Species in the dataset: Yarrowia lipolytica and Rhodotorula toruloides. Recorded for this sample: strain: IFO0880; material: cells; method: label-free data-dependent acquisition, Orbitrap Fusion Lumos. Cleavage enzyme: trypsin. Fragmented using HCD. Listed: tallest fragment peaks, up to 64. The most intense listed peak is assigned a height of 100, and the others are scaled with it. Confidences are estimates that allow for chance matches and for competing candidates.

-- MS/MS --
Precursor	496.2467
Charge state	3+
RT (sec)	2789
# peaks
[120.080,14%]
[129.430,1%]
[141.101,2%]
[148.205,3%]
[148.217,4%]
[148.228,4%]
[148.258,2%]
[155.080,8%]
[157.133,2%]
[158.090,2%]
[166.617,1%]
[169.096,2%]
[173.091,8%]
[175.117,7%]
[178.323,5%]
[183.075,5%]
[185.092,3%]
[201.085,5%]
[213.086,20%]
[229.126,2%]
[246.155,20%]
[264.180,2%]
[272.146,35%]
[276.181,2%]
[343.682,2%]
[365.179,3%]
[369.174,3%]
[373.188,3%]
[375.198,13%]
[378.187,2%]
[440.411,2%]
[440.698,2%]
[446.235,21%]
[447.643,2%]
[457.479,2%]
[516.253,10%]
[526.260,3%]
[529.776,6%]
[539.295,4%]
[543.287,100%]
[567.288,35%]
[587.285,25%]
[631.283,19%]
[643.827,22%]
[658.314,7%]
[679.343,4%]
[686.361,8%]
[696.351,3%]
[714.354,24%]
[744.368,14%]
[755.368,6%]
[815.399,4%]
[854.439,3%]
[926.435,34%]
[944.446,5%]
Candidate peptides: {"EALDRFPDPAEAR": "very high, 99%"}
Modifications: none | Formula: C64H99N19O22 | Calculated monoisotopic mass: 1485.7212 Da | Precursor mass error: -2.0 ppm | Cleavages seen: 11 of 12
Peak annotations:
y5 543.287
b5-H2O 567.288
y5^2 272.146
b8-H2O 926.435
y10^2 587.285
b6-H2O 714.354
y11^2 643.827
y4 446.235
y2 246.155
internal PD 213.086
F immonium 120.080
y3 375.198
internal DRFP 516.253
a2 173.091
y1 175.117
y6 658.314
y7 755.368
y9^2 529.776
b2 201.085
b2-H2O 183.075
b8 944.446
y12^2 679.343
y5-NH3 526.260
internal PD-CO 185.092
internal PAEA 369.174
y7^2 378.187
y1-NH3 158.090
internal PA 169.096
internal PA-CO 141.101
y2-NH3 229.126